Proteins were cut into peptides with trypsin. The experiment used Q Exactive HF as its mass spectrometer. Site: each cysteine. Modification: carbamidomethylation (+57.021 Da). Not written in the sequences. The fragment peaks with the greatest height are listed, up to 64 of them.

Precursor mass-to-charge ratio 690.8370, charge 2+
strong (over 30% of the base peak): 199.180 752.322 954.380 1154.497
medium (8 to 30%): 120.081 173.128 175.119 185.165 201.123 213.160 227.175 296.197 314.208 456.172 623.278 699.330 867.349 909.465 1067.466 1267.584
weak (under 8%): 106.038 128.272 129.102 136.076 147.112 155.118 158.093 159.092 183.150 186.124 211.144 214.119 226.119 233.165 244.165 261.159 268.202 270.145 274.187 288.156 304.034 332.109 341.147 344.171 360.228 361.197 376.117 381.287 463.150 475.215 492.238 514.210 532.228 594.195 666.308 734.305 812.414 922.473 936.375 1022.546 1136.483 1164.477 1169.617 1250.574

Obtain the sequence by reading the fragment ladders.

Precursor m/z 690.8370 at 2+ works out to 1379.659 Da neutral mass.

y fragments, read from the C-terminus, starting with one water and one proton (19.018):
y1 175.119: +156.101 = R
y2 361.197: +186.078 = W
y3 492.238: +131.041 = M
y4 623.278: +131.040 = M
y5 752.322: +129.044 = E
y6 867.349: +115.027 = D
y7 954.380: +87.031 = S
y8 1067.466: +113.086 = L/I
y9 1154.497: +87.031 = S
y10 1267.584: +113.087 = L/I
Taking the last y ion from MH+ leaves 113.08 = L/I

b series, N-terminal residue first, counted from a proton (1.007):
b2 227.175: +226.168 = maybe L/I + L/I
b3 314.208: +87.033 = S

Sequence matched: ILSISDEMMWR (theoretical mass 1379.658 Da). Telling L from I takes more than these masses.

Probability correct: 99%
Fragment matches: 158.093 y1-17, 159.092 W immonium, 173.128 internal-LS-28, 175.119 y1, 199.180 a2, 201.123 internal-LS, 227.175 b2, 270.145 internal-SIS-18, 288.156 internal-SIS, 296.197 b3-18, 314.208 b3, 332.109 internal-SDE, 344.171 y2-17, 361.197 y2, 376.117 internal-DEM, 463.150 internal-SDEM, 475.215 y3-17, 492.238 y3, 623.278 y4, 734.305 y5-18, 752.322 y5, 867.349 y6, 936.375 y7-18, 954.380 y7, 1067.466 y8, 1136.483 y9-18, 1154.497 y9, 1267.584 y10